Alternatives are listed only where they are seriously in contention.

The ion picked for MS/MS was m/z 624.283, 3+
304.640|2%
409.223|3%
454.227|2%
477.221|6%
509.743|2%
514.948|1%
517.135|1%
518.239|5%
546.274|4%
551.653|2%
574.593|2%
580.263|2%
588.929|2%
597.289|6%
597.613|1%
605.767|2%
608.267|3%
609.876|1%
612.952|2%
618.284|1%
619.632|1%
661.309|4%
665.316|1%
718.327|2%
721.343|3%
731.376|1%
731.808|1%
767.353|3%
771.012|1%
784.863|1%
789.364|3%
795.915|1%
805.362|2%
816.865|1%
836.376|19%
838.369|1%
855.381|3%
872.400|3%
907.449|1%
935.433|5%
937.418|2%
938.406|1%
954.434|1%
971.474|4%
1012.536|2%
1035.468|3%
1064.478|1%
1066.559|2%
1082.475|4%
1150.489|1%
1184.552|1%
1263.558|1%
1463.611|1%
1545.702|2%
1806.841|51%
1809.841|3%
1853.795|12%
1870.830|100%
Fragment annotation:
- b5++, 304.640
- y3, 409.223
- b4, 477.221
- y8++, 518.239
- y4, 546.274
- a5, 580.263
- b10++, 605.767
- b5, 608.267
- precursor-H2O+++, 618.284
- y5, 661.309
- b6, 721.343
- b12++, 731.808
- y6, 789.364
- b13++, 805.362
- b7, 836.376
- y7-CH4SO, 872.400
- a8, 907.449
- b8, 935.433
- y8-CH4SO, 971.474
- y8, 1035.468
- b9-H2O, 1064.478
- b9, 1082.475
- y9, 1150.489
- y10, 1263.558
- precursor, 1870.830
ID: QQT[Dehydrated]HMLDVM[Oxidation]QDHFSR [0.60]

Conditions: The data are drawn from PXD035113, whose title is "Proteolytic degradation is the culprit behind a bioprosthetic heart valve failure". Sample organism: Homo sapiens. The digest was prepared with trypsin. Instrument: maXis.